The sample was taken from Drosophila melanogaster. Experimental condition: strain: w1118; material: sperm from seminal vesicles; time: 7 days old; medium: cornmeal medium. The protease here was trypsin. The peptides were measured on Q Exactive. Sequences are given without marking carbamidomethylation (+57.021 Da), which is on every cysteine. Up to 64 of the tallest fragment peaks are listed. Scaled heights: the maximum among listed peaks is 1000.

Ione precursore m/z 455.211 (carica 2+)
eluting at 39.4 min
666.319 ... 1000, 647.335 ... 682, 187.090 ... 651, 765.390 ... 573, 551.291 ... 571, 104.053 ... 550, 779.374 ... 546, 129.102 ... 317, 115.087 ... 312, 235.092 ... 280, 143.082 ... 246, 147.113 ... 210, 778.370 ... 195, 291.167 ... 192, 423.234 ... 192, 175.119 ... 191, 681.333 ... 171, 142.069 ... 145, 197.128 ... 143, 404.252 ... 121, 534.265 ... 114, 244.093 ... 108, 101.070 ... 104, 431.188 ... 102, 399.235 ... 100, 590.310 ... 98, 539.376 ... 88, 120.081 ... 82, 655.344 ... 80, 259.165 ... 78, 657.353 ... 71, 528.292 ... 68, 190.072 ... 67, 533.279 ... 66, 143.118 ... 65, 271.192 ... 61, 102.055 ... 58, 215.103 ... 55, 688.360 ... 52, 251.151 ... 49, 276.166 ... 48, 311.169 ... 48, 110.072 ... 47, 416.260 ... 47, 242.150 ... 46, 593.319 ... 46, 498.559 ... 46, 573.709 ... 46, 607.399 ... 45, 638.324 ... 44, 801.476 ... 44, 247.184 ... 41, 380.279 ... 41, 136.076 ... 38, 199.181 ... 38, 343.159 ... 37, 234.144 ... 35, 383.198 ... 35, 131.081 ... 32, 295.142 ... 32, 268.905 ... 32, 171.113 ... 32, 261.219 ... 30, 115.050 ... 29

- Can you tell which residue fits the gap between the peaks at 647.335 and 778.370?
  The gap amounts to 131.035; the matching residue is methionine (M) at residue mass 131.040.

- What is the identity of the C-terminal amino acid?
  K = lysine.

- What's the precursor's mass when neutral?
  908.407 Da [(m/z − 1.00728) × 2].

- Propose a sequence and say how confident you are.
  - MMGGELGSK - 99%

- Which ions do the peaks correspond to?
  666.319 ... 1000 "?", 647.335 ... 682 "y7", 187.090 ... 651 "?", 765.390 ... 573 "?", 551.291 ... 571 "?", 104.053 ... 550 "imm(M)", 779.374 ... 546 "?", 129.102 ... 317 "y1-H2O", 115.087 ... 312 "?", 235.092 ... 280 "a2", 143.082 ... 246 "?", 147.113 ... 210 "y1", 778.370 ... 195 "y8", 291.167 ... 192 "y3", 423.234 ... 192 "?", 175.119 ... 191 "?", 681.333 ... 171 "?", 142.069 ... 145 "?", 197.128 ... 143 "?", 404.252 ... 121 "y4", 534.265 ... 114 "?", 244.093 ... 108 "internal-GGE", 101.070 ... 104 "?", 431.188 ... 102 "?", 399.235 ... 100 "?", 590.310 ... 98 "y6", 539.376 ... 88 "?", 120.081 ... 82 "?", 655.344 ... 80 "?", 259.165 ... 78 "?", 657.353 ... 71 "?", 528.292 ... 68 "?", 190.072 ... 67 "?", 533.279 ... 66 "?", 143.118 ... 65 "?", 271.192 ... 61 "?", 102.055 ... 58 "imm(E)", 215.103 ... 55 "?", 688.360 ... 52 "?", 251.151 ... 49 "?", 276.166 ... 48 "?", 311.169 ... 48 "?", 110.072 ... 47 "?", 416.260 ... 47 "?", 242.150 ... 46 "?", 593.319 ... 46 "?", 498.559 ... 46 "?", 573.709 ... 46 "?", 607.399 ... 45 "?", 638.324 ... 44 "?", 801.476 ... 44 "?", 247.184 ... 41 "?", 380.279 ... 41 "?", 136.076 ... 38 "?", 199.181 ... 38 "?", 343.159 ... 37 "?", 234.144 ... 35 "y2", 383.198 ... 35 "?", 131.081 ... 32 "?", 295.142 ... 32 "?", 268.905 ... 32 "?", 171.113 ... 32 "?", 261.219 ... 30 "?", 115.050 ... 29 "?"
Likely co-fragmented peptide: AAVDQFTR, 2+, precursor 454.23. Ions: 143.082 is b2 | 175.119 is y1 | 242.150 is b3 | 276.166 is y2 | 423.234 is y3 | 551.291 is y4 | 666.319 is y5 | 765.390 is y6